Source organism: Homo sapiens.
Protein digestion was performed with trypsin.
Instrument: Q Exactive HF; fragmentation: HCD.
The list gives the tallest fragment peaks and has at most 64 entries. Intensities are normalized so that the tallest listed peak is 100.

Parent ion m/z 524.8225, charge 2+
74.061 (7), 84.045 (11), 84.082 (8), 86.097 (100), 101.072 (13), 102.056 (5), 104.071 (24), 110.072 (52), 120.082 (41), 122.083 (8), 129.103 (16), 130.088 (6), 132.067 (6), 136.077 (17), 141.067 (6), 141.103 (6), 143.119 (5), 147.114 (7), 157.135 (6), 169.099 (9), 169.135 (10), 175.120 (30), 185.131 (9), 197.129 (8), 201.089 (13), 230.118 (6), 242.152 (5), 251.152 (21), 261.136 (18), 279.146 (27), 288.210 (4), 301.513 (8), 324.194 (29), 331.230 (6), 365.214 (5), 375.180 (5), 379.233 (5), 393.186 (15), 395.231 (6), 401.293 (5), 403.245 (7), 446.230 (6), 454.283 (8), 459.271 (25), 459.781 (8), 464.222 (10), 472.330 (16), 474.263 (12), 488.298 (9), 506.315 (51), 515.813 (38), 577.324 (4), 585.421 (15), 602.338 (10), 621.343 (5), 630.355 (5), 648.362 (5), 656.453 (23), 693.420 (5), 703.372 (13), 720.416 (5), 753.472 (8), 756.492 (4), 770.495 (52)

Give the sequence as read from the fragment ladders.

In neutral form, the 2+ precursor at m/z 524.8225 has a mass of 1047.630 Da.

Reading the y ions from the C-terminus, with water plus a proton (19.018) as the start:
y1 175.120: +156.102 = R
y2 288.210: +113.090 = L/I
y3 401.293: +113.083 = L/I
y4 472.330: +71.037 = A
y5 585.421: +113.091 = L/I
y6 656.453: +71.032 = A
y7 770.495: +114.042 = N
Spacing between the final y ion and MH+: 278.14 = a gap that this step does not resolve

b series, reading in from the N-terminus, initial value a proton (1.007):
b(n) 279.146: +278.139 = a gap that this step does not resolve
b(n) 393.186: +114.040 = N
b(n) 464.222: +71.036 = A
b(n) 577.324: +113.102 = L/I
b(n) 648.362: +71.038 = A
Step from the final b ion to the whole peptide (MH+ - H2O): 382.27 = a gap that this step does not resolve

Reading, N- to C-terminus: <gap 278.139>NALALLR (unresolved stretches are given as masses). Mass does not tell L from I, so L stands for either.

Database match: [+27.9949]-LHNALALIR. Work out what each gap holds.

The gap of 278.139 is [+27.9949]-LH, calculated 278.138.
Total: 1047.619 Da calculated, 1047.630 Da from the precursor.

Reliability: good
Fragment ions:
| m/z | ion |
|---|---|
| 86.097 | imm(L/I) |
| 110.072 | imm(H) |
| 157.135 | internal AL-CO |
| 175.120 | y1 |
| 185.131 | internal AL |
| 251.152 | a2 |
| 261.136 | b2-H2O |
| 279.146 | b2 |
| 288.210 | y2 |
| 375.180 | b3-H2O |
| 393.186 | b3 |
| 401.293 | y3 |
| 454.283 | y8^2 |
| 464.222 | b4 |
| 472.330 | y4 |
| 515.813 | precursor-H2O^2 |
| 577.324 | b5 |
| 585.421 | y5 |
| 648.362 | b6 |
| 656.453 | y6 |
| 753.472 | y7-NH3 |
| 770.495 | y7 |